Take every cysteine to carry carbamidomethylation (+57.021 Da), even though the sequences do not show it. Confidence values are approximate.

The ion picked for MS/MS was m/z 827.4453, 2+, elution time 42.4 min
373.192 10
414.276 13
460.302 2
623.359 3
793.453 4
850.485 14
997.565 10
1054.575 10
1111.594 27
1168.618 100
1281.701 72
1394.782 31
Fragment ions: b3 at 373.19 | y5 at 623.36 | y7 at 793.45 | y8 at 850.49 | y9 at 997.57 | y10 at 1054.58 | y11 at 1111.59 | y12 at 1168.62 | y13 at 1281.70 | y14 at 1394.78
Rank 1: VCILGGGFGGLYTALR
Posterior probability: 0.99
Modified residues: only the fixed ones; Formula: C75H120N20O20S; Precursor error: +3.1 ppm; Explained intensity: 95%; Backbone bonds with an ion: 9 of 15; Order taken from the database: V1-C2, G10-L11, Y12-R16

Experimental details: The material is from Arabidopsis thaliana. Protease used: trypsin. Spectra from Q Exactive.